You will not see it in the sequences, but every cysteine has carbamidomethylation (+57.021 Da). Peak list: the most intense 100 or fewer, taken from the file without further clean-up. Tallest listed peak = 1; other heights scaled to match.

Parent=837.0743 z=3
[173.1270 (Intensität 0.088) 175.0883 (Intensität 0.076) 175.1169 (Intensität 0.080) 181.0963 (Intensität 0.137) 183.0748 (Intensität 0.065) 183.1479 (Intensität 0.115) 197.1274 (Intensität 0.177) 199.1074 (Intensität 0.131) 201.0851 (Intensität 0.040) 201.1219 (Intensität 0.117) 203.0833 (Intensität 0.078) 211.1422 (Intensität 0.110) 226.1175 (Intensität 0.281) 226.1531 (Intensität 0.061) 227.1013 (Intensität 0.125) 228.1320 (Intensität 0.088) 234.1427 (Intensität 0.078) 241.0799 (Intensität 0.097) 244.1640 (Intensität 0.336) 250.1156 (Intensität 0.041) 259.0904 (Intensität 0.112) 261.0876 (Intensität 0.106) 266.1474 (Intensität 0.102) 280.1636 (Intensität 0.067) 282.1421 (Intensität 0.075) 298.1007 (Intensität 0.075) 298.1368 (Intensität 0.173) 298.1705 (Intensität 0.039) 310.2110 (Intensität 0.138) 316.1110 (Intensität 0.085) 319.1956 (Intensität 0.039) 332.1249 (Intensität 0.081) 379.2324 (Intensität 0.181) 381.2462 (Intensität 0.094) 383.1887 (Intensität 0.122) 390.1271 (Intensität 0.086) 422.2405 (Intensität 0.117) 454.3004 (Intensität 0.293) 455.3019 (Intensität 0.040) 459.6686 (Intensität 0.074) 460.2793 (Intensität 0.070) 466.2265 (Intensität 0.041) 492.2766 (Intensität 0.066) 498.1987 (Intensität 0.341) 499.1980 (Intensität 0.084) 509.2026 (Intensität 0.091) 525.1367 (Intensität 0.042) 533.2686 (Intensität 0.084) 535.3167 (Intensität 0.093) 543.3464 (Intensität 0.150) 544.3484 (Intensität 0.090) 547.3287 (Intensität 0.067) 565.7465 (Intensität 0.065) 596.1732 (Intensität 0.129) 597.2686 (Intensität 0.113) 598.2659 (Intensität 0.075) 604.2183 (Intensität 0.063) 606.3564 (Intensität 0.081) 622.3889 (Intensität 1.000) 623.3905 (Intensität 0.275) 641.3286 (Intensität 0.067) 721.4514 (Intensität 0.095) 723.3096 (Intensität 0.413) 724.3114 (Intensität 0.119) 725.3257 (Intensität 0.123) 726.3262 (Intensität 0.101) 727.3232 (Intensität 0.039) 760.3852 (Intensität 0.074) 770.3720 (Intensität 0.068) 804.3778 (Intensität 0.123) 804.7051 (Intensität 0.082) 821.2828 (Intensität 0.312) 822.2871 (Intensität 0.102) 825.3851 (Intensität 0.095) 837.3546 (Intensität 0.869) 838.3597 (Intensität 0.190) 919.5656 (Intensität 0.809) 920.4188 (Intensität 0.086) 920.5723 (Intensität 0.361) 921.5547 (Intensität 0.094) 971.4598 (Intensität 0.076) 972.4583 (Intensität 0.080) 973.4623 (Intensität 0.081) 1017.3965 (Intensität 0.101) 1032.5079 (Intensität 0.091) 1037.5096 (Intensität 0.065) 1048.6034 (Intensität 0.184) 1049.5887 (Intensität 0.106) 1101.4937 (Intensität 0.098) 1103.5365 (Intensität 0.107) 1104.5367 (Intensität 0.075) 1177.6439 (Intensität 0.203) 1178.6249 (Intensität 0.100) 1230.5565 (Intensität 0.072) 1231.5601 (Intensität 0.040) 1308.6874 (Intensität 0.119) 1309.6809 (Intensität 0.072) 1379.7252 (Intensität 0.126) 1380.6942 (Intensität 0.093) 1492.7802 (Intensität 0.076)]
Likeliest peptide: MS[Phospho]PEAPQPVIAMEEPTVPAPLPK
Match confidence: 0.99
Modified residues: phosphorylation on S2 | Formula: C109H178N25O36PS2 | Explained intensity: 66% | Bonds covered: 13 of 22 | Measured neutral mass: 2508.201 Da | Stretches of unproven order: M1-E4, P6-Q7, P8-V9, P15-T16, P18-A19, P20-L21, P22-K23
Fragment assignments: 622.3889 -> y6 | 919.5656 -> y9 | 723.3096 -> b7-H3PO4 | 920.5723 -> y9 iso1 | 498.1987 -> b5-H3PO4 | 244.1640 -> y2 | 821.2828 -> b7 | 454.3004 -> y4 | 226.1175 -> int PQ | 623.3905 -> y6 iso1 | 1177.6439 -> y11 | 1048.6034 -> y10 | 379.2324 -> int PAPL | 197.1274 -> int PV | 298.1368 -> int PEA | 310.2110 -> int PVI | 181.0963 -> int PT-H2O | 199.1074 -> int PT | 596.1732 -> b5 | 1379.7252 -> y13 | 227.1013 -> int PE | 724.3114 -> b7-H3PO4 iso1 | 1308.6874 -> y12 | 201.1219 -> int TV | 183.1479 -> int PL-CO | 259.0904 -> int EE | 211.1422 -> int PL | 1103.5365 -> b11-H3PO4 | 261.0876 -> int ME | 822.2871 -> b7 iso1 | 266.1474 -> int PAP | 1017.3965 -> b9 | 241.0799 -> int EE-H2O | 721.4514 -> y7 | 381.2462 -> int PVIA | 535.3167 -> int PQPVI | 1032.5079 -> b10-H3PO4 | 173.1270 -> int TV-CO | 390.1271 -> int MEE | 499.1980 -> b5-H3PO4 iso1 | 606.3564 -> int PQPVIA | 332.1249 -> int AME | 203.0833 -> int AM | 175.0883 -> int AM-CO | 1492.7802 -> y14 | 1104.5367 -> b11-H3PO4 iso1 | 1309.6809 -> y12 iso1 | 460.2793 -> y9++ | 641.3286 -> int PVIAME | 183.0748 -> int EA-H2O | 226.1531 -> y2-H2O | 525.1367 -> b4 | 455.3019 -> y4 iso1 | 201.0851 -> int EA

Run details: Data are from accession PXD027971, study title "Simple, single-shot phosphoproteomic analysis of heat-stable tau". Species listed for the study: Macaca mulatta and Rattus norvegicus. The sample: material: dorsolateral prefrontal cortex; time: 15.5 years of age; age group: young; extract: heat-stable fraction, TiO2 phosphopeptide enrichment. Enzymatic digestion was performed using trypsin. Run on Q Exactive.